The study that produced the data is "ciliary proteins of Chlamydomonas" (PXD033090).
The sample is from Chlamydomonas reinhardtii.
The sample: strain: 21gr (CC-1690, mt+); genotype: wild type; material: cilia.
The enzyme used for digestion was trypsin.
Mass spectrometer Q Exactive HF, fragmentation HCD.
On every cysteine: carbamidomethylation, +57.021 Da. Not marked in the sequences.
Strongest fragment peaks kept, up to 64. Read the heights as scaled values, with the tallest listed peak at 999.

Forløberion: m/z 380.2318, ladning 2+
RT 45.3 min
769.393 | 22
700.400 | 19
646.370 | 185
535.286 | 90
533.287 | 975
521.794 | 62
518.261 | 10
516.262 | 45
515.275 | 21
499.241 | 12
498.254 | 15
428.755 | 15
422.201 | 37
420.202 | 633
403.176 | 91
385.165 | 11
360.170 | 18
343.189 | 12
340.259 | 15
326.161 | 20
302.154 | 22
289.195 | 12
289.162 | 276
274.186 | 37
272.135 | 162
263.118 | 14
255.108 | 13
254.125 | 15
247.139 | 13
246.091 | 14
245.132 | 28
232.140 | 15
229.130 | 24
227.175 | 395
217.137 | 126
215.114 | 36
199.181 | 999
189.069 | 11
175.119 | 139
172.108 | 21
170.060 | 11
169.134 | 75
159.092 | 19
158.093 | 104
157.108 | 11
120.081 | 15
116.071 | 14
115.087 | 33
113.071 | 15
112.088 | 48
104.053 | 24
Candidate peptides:
  LLIMGGR (99%)
Modifications: none
Elemental formula: C33H62N10O8S
Mass error: +2.3 ppm
Share of listed intensity explained: 86%
Backbone bonds with an ion: 6 of 6
Neutral mass: 758.449 Da
Residues the ladder does not order: none
Interpreted peaks:
- 104.053: imm M
- 112.088: imm R-NH3
- 157.108: y1-H2O
- 158.093: y1-NH3
- 175.119: y1
- 189.069: MG internal
- 199.181: a2
- 215.114: y2-NH3
- 217.137: IM-CO internal
- 227.175: b2
- 232.140: y2
- 245.132: IM internal
- 246.091: MGG internal
- 272.135: y3-NH3
- 289.162: y3
- 302.154: IMG internal
- 340.259: b3
- 403.176: y4-NH3
- 420.202: y4
- 516.262: y5-NH3
- 533.287: y5
- 646.370: y6